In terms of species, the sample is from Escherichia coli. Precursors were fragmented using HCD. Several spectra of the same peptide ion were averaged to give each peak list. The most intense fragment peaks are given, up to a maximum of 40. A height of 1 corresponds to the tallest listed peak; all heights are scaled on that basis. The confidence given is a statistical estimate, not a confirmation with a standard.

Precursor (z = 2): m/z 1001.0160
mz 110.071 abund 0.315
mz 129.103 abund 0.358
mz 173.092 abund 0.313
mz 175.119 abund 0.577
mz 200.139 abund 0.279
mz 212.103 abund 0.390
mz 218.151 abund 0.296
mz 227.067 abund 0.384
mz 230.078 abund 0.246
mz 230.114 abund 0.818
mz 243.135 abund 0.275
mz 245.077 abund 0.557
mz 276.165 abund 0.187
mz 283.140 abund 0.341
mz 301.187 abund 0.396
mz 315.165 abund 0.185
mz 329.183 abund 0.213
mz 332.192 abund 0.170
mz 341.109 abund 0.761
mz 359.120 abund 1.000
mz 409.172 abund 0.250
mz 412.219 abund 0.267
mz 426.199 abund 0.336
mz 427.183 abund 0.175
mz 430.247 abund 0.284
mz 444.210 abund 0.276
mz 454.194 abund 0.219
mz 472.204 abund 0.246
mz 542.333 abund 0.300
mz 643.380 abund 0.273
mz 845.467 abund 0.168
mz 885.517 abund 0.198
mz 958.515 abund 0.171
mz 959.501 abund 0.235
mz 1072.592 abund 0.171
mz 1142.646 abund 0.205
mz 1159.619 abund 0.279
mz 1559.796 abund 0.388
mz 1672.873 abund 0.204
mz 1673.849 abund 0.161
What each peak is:
173.092 → b(2)+
175.119 → y(1)+
212.103 → b(3)-H2O+
230.114 → b(3)+
301.187 → a(4)+
315.165 → internal-SLN
329.183 → b(4)+
444.210 → internal-QQ[+0.9840]VS
845.467 → y(8)+
959.501 → y(9)+
1072.592 → y(10)+
1159.619 → y(11)+
1559.796 → y(15)+
1672.873 → y(16)+
1673.849 → y(16)+ isotope
First choice: TAGVLGDDLSLNAQQ[+0.9840]VSGVR (0.45); else TAGVLGDDLSLNAQ[+0.9840]QVSGVR (0.40)
Protein's organism: Escherichia coli